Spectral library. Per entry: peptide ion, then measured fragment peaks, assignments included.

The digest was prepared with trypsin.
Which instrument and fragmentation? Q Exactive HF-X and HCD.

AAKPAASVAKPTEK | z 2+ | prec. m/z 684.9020
100.658 2
119.327 2
122.066 2
129.104 100 y1-H2O
147.115 2 y1
169.100 2 int. PA
200.142 7 int. AK
216.256 2
221.087 2
239.097 2
240.138 3 int. PAA
271.180 5 b3
300.923 7
341.022 3
355.075 6
359.032 6
360.031 3
368.235 4 b4
408.229 2
416.307 2
416.381 4
426.238 2 int. PAASV
429.095 6
439.271 3 b5
456.252 3 y4-H2O
474.263 11 y4
479.272 3
497.279 5 int. PAASVA
510.311 5 b6
549.817 16 y11^2
602.361 3 y5
604.857 2 y12-H2O^2
612.524 2
613.867 17 y12^2
625.376 9
673.397 6 y6
675.899 3 prec-H2O^2
676.392 3 prec-NH3^2
767.455 2 b9
772.459 3 y7
782.317 2
859.496 6 y8
895.546 5 b10
930.537 4 y9
1080.613 3 y11-H2O
1098.627 56 y11
1333.740 2
Estimated confidence: firm

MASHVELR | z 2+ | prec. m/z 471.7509
102.057 2 Imm-E
104.055 11 Imm-M
110.073 9 Imm-H
119.051 3
120.083 4
129.104 17
130.070 5
130.088 6
136.078 100
147.115 9
158.094 3 y1-NH3
169.136 5
175.093 15 a2
175.121 19 y1
197.106 3
203.087 8 b2
204.137 4
215.142 4
225.101 8
235.147 71
243.137 2
246.159 20
259.143 4
262.143 4
263.142 6
267.112 3
268.115 3
271.179 3 y2-NH3
276.170 4
288.207 16 y2
327.194 20 y5^2
361.706 5 y6-H2O^2
370.711 21 y6^2
381.180 4
399.184 3 a4
406.230 13 y7^2
414.725 3
417.251 11 y3
427.180 3 b4
454.238 3
455.230 5
462.747 3 prec-H2O^2
463.228 5
486.771 3
516.321 22 y4
536.305 2
576.307 3
586.830 9
608.309 3
622.268 2
625.843 3
629.385 6
651.352 2
653.382 8 y5
654.378 2
655.292 2 b6
657.844 3
662.270 3
679.295 97
691.393 2
740.414 19 y6
778.365 21
811.452 11 y7
815.460 5
Estimated confidence: firm

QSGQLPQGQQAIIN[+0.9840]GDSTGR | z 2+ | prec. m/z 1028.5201
101.073 8 a1
171.412 4
175.121 4 y1
186.090 17 int. GQ
216.100 5 b2
226.122 8 int. PQ
232.143 7 y2
242.152 5 int. QL
273.123 30 b3
290.149 4
300.943 6
356.159 6
366.143 4
383.171 12 b4-H2O
384.156 47 b4-NH3
386.209 15 int. SGQL
401.183 32 b4
403.235 5
411.204 14 int. PQGQ
420.225 22 y4
452.219 4
469.247 8
479.231 7
486.274 12 a5
496.257 16 b5-H2O
497.242 36 b5-NH3
514.268 31 b5
535.255 5 y5
539.263 10 int. PQGQQ
592.276 53 y6
610.302 9 int. PQGQQA
707.304 89 y7
723.387 13
739.385 4 b7
763.378 10 y15-NH3^2
771.889 68 y15^2
819.426 4 y16-H2O^2
820.390 56 y8
828.432 15 y16^2
836.475 11
838.413 4
924.467 4 b9
933.475 21 y9
951.503 4
1004.513 22 y10
1011.005 5
1019.515 40 prec-H2O^2
1106.538 7 b11-NH3
1115.537 5 y11-NH3
1123.555 6 b11
1132.574 15 y11
1219.619 4 b12-NH3
1236.647 8 b12
1260.640 4 y12
1317.655 24 y13
1349.729 8 b13
1445.722 5 y14
1446.755 5 b14-H2O
1524.781 4
1525.750 6 y15-NH3
1542.771 100 y15
1544.750 6
1655.862 8 y16
1656.837 4
Estimated confidence: firm

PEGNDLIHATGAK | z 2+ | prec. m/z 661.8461
110.073 5 Imm-H
120.083 7
129.104 100 y1-H2O
130.088 8 y1-NH3
136.078 6
147.115 19 y1
155.120 4
157.099 20
157.135 5
175.121 19
187.147 5
199.110 25 a2
200.142 23 y2-H2O
201.126 5 y2-NH3
203.069 4
211.147 5
227.105 21 b2
244.132 4
246.184 5
275.174 7 y3
284.128 7 b3
288.207 6
331.213 58
341.150 8
347.211 6
359.160 17
376.224 10 y4
429.227 7
430.229 12
431.239 6
432.235 10
446.242 14
447.247 33
458.230 5
459.232 5
513.200 10 b5
545.313 12
546.315 60
548.797 7 y11^2
584.323 23 y6
604.312 4 y12-H2O^2
613.321 8 y12^2
618.401 7
625.860 6
643.344 8
644.327 17
652.845 7 prec-H2O^2
653.338 9 prec-NH3^2
697.408 11 y7
731.490 4
810.494 8 y8
860.531 5
862.452 19
863.455 50
864.458 61
876.432 4 b8
925.527 5 y9
963.514 5
975.545 11
1078.563 5
1096.589 22 y11
1122.618 21
1165.592 7
1225.631 8 y12
Estimated confidence: firm

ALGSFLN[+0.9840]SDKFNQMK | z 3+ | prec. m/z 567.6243
120.083 20 Imm-F
129.104 41 y1-H2O
130.088 7 y1-NH3
136.077 100
147.115 13 y1
150.060 8
157.099 11
157.136 39 a2
159.079 5
185.131 12 b2
199.183 29
201.126 23
212.142 7
215.142 7
227.179 6
229.121 11
233.132 8
233.168 16
240.137 6
243.137 5
244.168 5
251.109 5
260.200 4
261.127 8 y2-NH3
261.163 11
274.122 12 int. GSF-H2O
290.121 11
292.133 6 int. GSF
308.131 4
318.186 4
349.175 5
391.240 9
407.718 25
419.234 5
424.192 14
462.263 4
489.248 9
546.332 4
550.276 9
554.309 8
555.235 8
556.761 6 y9^2
613.307 5 y10^2
659.419 4
668.319 7
686.841 4 y11^2
708.351 6
717.373 10
718.385 5
752.386 7
758.869 13 y13^2
794.461 4
795.434 9 y6
809.395 12
814.427 49
853.433 14
890.494 4
891.498 5
908.466 9
910.462 38 y7
977.492 12
997.493 4 y8
1023.539 4
1112.519 11 y9
Estimated confidence: good